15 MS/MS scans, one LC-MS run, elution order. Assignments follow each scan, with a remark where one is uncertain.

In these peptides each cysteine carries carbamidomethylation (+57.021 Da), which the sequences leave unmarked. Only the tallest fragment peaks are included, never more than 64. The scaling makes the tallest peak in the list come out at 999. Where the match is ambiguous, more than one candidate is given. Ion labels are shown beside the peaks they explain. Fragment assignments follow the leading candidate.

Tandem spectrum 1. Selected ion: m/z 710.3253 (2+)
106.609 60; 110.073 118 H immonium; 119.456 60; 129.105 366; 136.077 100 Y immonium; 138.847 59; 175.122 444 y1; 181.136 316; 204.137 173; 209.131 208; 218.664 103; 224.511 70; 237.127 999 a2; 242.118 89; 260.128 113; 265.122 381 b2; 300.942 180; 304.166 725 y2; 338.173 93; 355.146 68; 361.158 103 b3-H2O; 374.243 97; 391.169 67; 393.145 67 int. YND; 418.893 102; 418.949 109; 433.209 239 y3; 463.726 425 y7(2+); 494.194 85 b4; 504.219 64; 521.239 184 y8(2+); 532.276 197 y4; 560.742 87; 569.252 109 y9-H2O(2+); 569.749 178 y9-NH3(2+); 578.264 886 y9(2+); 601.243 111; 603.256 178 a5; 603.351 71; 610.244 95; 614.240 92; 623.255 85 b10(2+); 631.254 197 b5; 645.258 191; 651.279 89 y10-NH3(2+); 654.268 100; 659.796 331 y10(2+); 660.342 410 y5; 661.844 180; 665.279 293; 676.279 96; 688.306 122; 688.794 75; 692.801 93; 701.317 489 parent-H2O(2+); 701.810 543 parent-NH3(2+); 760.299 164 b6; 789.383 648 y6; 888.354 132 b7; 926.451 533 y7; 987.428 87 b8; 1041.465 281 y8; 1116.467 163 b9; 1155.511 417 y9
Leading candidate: TYNDHEQVEER (confident, 99%)
PTMs: none | Monoisotopic mass: 1418.6062 Da | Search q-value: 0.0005 | Protein match: Large ribosomal subunit assembly factor BipA (typA, A0A1D2L7H3) | Residues: 33-43 | Organism: Brochothrix thermosphacta

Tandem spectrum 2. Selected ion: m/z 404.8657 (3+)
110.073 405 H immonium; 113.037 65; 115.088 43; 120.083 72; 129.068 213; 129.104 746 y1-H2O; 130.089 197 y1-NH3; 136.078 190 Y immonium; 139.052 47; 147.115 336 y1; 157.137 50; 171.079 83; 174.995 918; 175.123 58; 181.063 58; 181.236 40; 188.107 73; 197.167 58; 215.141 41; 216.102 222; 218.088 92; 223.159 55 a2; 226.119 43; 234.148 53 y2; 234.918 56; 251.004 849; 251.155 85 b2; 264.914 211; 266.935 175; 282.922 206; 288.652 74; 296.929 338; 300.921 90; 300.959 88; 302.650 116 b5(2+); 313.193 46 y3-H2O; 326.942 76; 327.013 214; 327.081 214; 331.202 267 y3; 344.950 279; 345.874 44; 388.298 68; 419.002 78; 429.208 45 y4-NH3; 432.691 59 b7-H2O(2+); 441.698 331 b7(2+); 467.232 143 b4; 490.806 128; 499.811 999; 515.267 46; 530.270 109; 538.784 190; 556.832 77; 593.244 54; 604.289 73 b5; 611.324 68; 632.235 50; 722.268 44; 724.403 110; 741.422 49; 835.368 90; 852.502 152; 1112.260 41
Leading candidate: HLTDHYDPSK (confident, 99%)
PTMs: none | Monoisotopic mass: 1211.5571 Da | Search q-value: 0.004

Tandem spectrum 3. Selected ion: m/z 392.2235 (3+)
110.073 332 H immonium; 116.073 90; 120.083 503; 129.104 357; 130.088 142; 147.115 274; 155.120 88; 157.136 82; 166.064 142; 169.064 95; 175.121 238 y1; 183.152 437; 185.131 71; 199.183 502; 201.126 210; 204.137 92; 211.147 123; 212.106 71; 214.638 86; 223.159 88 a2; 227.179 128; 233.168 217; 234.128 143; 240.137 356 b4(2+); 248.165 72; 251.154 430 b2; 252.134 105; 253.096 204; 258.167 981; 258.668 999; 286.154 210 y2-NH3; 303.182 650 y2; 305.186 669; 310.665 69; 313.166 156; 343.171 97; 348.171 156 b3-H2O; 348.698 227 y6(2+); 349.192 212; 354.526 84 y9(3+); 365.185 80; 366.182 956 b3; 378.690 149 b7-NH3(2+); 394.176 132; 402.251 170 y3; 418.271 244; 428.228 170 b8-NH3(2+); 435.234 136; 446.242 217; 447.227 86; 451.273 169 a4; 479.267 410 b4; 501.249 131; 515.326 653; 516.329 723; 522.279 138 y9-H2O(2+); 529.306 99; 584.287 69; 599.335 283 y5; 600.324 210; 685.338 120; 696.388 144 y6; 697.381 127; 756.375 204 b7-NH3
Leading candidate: LHDIPNT(-h2o)VQR (fairly confident, 85%) / another sequence or form (doubtful, 15%)
PTMs: dehydration on T7 | Monoisotopic mass: 1173.6255 Da | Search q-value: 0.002 | Protein match: Orotidine 5'-phosphate decarboxylase (pyrF, A0A2X0SGG8) | Residues: 61-70 | Organism: Brochothrix thermosphacta

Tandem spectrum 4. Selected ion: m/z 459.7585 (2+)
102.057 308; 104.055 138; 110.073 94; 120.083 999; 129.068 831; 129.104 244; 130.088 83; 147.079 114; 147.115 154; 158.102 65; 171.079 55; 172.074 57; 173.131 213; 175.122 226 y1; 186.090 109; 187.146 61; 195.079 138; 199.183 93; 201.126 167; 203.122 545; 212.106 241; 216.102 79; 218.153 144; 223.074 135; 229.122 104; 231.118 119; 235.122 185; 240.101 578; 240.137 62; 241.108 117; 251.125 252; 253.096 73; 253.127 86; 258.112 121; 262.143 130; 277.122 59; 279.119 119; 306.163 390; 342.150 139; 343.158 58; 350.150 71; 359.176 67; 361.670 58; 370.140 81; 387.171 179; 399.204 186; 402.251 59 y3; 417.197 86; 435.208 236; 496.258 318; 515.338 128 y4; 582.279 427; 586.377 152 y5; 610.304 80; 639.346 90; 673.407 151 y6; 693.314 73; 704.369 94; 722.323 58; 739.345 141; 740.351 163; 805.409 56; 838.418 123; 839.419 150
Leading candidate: GSTSAINIR (fairly confident, 85%) / another sequence or form (doubtful, 15%)
PTMs: none | Monoisotopic mass: 917.4930 Da

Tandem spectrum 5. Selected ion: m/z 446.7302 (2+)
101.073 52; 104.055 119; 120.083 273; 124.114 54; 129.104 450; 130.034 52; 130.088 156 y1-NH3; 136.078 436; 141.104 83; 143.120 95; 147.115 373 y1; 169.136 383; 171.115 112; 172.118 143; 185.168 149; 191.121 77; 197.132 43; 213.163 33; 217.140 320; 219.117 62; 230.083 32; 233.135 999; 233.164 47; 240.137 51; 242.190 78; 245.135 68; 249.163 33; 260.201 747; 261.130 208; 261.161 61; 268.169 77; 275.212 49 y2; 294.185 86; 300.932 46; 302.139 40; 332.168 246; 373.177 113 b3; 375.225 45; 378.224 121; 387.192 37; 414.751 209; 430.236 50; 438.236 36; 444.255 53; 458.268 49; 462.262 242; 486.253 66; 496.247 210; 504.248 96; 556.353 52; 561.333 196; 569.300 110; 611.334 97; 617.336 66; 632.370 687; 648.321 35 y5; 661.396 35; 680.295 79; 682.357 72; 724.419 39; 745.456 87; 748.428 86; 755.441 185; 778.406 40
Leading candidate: KDEEDKK via the M+1 peak (doubtful, 30%) / SGMIEDLK (doubtful, 10%) / another sequence or form (tentative, 60%)

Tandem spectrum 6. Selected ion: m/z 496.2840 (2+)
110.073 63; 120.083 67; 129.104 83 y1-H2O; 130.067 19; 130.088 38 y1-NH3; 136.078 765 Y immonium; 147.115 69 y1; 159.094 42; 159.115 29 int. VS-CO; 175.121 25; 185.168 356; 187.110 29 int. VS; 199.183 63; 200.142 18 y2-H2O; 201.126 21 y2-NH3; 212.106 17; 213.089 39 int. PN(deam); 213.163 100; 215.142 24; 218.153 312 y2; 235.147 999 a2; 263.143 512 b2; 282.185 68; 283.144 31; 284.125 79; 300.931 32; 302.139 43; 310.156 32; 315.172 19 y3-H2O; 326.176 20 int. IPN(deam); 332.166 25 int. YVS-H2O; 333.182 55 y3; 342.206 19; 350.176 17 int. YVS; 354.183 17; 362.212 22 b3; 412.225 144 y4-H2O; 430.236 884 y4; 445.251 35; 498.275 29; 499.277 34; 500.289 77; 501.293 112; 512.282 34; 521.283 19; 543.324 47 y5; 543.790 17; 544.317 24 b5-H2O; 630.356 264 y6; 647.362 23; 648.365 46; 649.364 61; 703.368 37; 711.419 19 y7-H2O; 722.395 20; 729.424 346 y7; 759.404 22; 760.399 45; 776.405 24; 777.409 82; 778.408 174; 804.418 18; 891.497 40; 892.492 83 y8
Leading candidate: VYVSIPN(deam)AK (confident, 99%)
PTMs: deamidation on N7 | Monoisotopic mass: 990.5386 Da | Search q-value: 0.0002 | Protein match: 30S ribosomal protein S1 (rpfA, A0A1D2LUN4) | Residues: 31-39 | Organism: Brochothrix thermosphacta

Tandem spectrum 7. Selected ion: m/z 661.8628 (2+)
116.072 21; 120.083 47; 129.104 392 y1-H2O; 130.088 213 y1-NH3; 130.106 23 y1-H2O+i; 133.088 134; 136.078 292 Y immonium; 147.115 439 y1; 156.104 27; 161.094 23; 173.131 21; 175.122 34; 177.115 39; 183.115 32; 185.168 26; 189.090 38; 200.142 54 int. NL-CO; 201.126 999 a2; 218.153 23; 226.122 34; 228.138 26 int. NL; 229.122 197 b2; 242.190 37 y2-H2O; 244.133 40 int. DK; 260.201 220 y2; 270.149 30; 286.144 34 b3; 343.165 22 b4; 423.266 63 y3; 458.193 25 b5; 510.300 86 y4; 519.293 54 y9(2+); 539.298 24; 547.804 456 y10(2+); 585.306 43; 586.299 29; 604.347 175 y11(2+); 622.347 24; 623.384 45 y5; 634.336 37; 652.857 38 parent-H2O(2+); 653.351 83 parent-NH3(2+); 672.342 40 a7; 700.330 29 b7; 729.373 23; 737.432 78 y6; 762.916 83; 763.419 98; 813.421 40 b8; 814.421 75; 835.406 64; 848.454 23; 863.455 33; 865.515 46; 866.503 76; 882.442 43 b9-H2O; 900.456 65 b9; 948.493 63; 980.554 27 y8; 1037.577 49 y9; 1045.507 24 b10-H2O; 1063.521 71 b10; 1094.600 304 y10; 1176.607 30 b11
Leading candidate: DIGGDKNLSYLK (confident, 99%)
PTMs: none | Monoisotopic mass: 1321.6878 Da | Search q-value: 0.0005

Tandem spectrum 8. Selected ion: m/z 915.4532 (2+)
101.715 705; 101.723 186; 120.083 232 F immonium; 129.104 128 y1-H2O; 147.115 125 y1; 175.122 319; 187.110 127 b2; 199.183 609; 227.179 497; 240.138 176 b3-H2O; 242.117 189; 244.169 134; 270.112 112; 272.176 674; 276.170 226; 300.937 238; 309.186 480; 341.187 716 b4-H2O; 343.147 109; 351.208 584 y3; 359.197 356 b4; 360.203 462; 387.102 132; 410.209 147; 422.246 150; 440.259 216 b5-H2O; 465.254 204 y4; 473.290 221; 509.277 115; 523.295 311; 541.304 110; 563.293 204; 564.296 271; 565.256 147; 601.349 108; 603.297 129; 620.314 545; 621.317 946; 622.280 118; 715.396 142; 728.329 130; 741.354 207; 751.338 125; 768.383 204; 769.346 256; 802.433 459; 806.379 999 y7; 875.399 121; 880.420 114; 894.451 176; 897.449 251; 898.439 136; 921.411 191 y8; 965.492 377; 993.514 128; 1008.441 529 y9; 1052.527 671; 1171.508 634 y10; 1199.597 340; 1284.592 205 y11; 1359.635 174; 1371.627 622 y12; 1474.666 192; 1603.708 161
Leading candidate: VSATVSLYSDPEDNGFK via the M+1 peak (confident, 99%)
PTMs: none | Monoisotopic mass: 1827.8527 Da | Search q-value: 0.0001 | Protein match: Osmotically inducible protein C (CNY62_09970, A0A1D2LZ74) | Residues: 77-93 | Organism: Brochothrix thermosphacta

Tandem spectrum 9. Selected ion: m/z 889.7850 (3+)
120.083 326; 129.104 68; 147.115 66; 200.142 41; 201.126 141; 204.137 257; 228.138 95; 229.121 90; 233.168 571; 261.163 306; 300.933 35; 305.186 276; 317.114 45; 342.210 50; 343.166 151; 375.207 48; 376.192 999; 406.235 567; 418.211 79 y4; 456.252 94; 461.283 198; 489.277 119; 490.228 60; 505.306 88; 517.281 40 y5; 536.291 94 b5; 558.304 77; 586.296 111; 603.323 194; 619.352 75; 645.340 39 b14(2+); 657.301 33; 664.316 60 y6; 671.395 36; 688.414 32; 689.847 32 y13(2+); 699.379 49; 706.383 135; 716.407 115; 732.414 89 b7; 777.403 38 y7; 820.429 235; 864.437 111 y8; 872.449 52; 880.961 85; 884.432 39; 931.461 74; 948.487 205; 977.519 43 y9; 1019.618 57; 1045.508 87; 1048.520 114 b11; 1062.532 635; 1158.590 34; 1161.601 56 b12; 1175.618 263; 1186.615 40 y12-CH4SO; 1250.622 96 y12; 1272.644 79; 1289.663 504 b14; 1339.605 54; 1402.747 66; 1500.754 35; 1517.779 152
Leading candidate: HVLDAPVSGGDIGAQN(deam)GTLSIM(ox)VGGER (fairly confident, 90%)
PTMs: deamidation on N16 and oxidation on M22 | Monoisotopic mass: 2666.2970 Da | Protein match: Beta-hydroxyacid dehydrogenase (Acts on 3-hydroxypropionate with NADP) (ohaC, A0A1D2LZN7) | Residues: 115-141 | Organism: Brochothrix thermosphacta

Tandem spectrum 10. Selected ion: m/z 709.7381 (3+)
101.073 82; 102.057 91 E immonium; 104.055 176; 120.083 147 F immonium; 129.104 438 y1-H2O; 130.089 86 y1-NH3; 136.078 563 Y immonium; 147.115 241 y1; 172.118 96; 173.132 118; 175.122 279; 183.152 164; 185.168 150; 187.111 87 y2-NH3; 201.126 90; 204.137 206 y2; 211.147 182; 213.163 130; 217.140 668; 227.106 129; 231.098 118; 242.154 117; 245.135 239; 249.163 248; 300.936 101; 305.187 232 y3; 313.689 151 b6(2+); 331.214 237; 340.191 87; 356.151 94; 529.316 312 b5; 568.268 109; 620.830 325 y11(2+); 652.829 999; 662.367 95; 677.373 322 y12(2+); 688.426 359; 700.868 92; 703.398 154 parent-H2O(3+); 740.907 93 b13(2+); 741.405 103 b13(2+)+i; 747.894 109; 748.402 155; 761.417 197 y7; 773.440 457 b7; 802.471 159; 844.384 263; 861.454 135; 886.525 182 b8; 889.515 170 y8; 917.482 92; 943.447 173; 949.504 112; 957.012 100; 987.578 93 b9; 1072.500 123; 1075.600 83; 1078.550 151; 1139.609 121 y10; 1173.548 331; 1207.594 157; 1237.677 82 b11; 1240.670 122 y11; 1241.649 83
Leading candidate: RLTSAPFLTSYKDVLETGK via the M+1 peak (fairly confident, 90%)
PTMs: none | Monoisotopic mass: 2125.1419 Da | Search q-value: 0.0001 | Protein match: tRNA (guanine-N(7)-)-methyltransferase (trmB, A0A1D2L712) | Residues: 129-147 | Organism: Brochothrix thermosphacta

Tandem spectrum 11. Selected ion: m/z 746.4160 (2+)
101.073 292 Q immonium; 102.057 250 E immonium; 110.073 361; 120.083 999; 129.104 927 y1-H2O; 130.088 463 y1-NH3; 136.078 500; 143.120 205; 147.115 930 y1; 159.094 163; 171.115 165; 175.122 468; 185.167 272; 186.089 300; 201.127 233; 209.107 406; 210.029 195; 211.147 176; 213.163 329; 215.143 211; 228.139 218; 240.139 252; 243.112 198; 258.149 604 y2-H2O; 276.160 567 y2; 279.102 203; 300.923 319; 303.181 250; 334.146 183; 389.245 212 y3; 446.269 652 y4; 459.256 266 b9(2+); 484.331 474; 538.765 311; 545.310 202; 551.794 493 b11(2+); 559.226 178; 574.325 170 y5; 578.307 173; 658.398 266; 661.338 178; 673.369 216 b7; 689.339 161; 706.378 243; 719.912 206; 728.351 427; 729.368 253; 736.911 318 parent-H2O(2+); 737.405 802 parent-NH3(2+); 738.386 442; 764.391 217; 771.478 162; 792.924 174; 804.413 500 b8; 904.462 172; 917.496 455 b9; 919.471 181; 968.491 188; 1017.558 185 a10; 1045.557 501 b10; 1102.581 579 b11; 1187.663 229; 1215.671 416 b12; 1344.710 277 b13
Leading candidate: RGASITSMLQGLEK via the M+1 peak (confident, 99%)
PTMs: none | Monoisotopic mass: 1489.7923 Da | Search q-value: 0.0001 | Protein match: MarR family transcriptional regulator (BTBSAS_10050, A0A1D2LLG5) | Residues: 67-80 | Organism: Brochothrix thermosphacta

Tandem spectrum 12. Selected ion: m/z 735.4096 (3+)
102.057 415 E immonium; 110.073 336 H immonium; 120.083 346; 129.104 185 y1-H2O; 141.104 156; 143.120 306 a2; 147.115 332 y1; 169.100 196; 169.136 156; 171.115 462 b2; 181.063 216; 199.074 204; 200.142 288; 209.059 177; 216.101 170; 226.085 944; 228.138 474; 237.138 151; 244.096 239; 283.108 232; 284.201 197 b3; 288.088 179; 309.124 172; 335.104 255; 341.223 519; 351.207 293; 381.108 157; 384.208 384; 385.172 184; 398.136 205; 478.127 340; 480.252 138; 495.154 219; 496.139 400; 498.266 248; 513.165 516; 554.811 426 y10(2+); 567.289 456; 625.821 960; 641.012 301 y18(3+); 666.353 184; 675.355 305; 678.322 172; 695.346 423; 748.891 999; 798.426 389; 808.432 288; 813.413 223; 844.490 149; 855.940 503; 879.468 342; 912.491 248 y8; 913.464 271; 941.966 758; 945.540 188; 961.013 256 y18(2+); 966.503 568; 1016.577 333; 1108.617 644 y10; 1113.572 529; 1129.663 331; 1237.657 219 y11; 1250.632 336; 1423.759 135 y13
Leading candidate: GLLPASELSVEPVEDAHTLVK (fairly confident, 90%)
PTMs: none | Monoisotopic mass: 2203.1736 Da | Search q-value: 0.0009 | Protein match: 30S ribosomal protein S1 (rpfA, A0A1D2LUN4) | Residues: 42-62 | Organism: Brochothrix thermosphacta

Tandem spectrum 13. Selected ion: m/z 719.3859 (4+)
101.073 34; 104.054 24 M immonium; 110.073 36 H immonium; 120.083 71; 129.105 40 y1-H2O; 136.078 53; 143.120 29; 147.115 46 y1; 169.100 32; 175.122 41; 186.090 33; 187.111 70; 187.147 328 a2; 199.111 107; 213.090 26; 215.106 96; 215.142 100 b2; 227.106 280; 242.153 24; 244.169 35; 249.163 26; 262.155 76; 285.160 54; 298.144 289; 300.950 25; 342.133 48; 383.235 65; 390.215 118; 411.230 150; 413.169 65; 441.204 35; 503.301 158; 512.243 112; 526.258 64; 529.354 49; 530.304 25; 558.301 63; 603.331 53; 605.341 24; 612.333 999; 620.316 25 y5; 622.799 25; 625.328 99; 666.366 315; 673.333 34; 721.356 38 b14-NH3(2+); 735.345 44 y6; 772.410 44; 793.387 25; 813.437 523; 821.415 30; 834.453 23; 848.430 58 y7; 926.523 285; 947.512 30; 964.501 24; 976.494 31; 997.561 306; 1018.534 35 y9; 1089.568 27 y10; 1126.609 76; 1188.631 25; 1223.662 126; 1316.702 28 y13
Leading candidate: TLNAVVSTHPDADHVGGLAAVIDEMNVK via the M+1 peak (leaning, 75%) / TLN(deam)AVVSTHPDADHVGGLAAVIDEMNVK (doubtful, 10%)
Protein match: MBL fold metallo-hydrolase (CNY62_11615, A0A1D2LHJ4) | Residues: 75-102 | Organism: Brochothrix thermosphacta

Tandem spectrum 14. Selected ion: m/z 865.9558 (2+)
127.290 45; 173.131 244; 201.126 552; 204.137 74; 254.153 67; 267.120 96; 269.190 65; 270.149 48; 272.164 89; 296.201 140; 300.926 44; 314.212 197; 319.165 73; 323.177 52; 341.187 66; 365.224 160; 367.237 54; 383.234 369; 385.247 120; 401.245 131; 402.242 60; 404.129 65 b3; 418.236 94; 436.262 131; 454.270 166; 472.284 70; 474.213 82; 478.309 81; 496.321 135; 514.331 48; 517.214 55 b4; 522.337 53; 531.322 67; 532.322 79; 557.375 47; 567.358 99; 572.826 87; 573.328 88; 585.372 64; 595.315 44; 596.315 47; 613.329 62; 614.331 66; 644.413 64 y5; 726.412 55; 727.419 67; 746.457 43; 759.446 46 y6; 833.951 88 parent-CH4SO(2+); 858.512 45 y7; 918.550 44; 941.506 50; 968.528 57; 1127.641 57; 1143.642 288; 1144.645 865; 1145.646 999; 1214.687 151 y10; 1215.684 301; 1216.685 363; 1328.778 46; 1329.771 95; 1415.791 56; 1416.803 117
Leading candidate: (fo)-M(ox)NNIDQLVDEIVKR (tentative, 40%) / another sequence or form (tentative, 60%)

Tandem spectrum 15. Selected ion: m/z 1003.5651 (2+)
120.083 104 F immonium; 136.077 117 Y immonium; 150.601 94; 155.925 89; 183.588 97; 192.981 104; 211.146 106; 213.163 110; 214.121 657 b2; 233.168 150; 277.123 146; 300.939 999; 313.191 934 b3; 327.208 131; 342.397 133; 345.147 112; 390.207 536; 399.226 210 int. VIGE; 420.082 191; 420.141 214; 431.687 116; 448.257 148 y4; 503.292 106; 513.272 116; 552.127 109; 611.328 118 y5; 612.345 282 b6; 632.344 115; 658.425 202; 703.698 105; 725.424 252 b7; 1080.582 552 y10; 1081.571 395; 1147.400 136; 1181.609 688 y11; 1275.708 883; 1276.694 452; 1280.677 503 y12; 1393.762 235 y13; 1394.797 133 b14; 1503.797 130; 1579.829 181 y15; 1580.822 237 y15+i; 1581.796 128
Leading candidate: VNVIGEIVTPAMVAYFGPK via the M+1 peak (fairly confident, 90%)
PTMs: none | Monoisotopic mass: 2004.0754 Da | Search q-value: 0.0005

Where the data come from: The sample: material: bacterial cells; medium: meat simulation medium; time: exponential growth phase. The protein sample was treated with trypsin for digestion. Run on Q Exactive HF-X, fragmented with HCD.